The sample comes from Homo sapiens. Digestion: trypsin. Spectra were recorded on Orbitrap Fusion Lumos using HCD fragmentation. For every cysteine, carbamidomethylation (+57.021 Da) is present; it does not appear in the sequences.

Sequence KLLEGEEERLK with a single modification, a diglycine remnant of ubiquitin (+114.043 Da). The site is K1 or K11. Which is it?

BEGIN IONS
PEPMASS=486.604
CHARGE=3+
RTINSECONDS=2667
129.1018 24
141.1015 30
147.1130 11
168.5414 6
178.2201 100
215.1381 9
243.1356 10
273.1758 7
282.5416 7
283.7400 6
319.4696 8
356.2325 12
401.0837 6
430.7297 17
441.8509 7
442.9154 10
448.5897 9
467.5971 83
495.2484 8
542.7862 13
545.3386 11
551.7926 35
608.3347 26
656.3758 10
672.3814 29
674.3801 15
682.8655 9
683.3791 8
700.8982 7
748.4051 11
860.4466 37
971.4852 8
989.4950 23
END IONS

K[GG]LLEGEEERLK, with K1 as the site. A modification at K1 accounts for y(9) 2+ at 551.7926, y(10) 2+ at 608.3347 and y(7) at 860.4466, whereas one at K11 does not.

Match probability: 99%
Fragment ions: y(7) at 860.4466, y(9) 2+ at 551.7926, y(10) 2+ at 608.3347, y(1)-H2O at 129.1018, y(8) at 989.4950, y(7) 2+ at 430.7297, y(5) at 674.3801, y(9)-H2O 2+ at 542.7862, b(2) at 356.2325, y(1) at 147.1130, y(4) at 545.3386, y(5)-H2O at 656.3758, y(8)-H2O at 971.4852, y(8) 2+ at 495.2484, y(4) 2+ at 273.1758